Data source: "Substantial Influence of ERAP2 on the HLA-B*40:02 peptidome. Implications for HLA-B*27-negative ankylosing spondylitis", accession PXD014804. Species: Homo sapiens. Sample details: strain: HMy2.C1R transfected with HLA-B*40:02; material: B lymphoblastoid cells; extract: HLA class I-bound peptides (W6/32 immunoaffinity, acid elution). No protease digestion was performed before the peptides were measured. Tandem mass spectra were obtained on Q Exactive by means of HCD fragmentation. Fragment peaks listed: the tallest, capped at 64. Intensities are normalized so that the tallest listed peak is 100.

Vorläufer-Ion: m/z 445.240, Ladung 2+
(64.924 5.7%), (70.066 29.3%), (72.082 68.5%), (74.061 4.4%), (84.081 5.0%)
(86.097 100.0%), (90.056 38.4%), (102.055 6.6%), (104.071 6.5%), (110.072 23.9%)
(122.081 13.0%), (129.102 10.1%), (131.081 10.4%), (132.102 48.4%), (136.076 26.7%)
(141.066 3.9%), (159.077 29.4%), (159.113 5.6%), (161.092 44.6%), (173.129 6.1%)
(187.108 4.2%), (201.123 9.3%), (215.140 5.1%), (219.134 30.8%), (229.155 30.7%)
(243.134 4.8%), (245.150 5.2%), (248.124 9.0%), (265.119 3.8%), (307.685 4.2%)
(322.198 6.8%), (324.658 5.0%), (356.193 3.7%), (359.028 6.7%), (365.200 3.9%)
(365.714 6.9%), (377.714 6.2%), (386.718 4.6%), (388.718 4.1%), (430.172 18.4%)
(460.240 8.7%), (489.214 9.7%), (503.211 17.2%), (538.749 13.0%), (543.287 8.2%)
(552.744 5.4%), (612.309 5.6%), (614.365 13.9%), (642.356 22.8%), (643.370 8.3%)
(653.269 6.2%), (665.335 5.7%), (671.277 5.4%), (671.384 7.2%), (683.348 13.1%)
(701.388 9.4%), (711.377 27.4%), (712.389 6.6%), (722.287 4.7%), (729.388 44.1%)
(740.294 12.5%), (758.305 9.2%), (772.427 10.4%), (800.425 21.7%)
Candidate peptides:
#1 GERISVSAA (highly likely)
Elemental formula: C36H64N12O14
Calculated monoisotopic mass: 888.4665 Da
Matched intensity: 50%
Cleavages seen: 4 of 8
Residues whose order the peaks leave open: G1-S5
What each peak is: 86.097 = immonium L/I, 72.082 = immonium V, 161.092 = y2, 729.388 = b7, 90.056 = y1, 159.077 = a2, 711.377 = b7-H2O, 642.356 = b6, 800.425 = b8, 614.365 = a6, 772.427 = a8, 201.123 = int(IS), 248.124 = y3, 543.287 = b5, 102.055 = immonium E, 173.129 = int(IS-CO), 159.113 = int(SV-CO), 187.108 = int(SV), 365.200 = b7^2, 356.193 = b7-H2O^2
Looks chimeric with: YEHPGSSL, charge 2, m/z 445.21; its peaks: 132.102 = y1, 219.134 = y2, 430.172 = b3, 460.240 = y5, 671.277 = b6, 758.305 = b7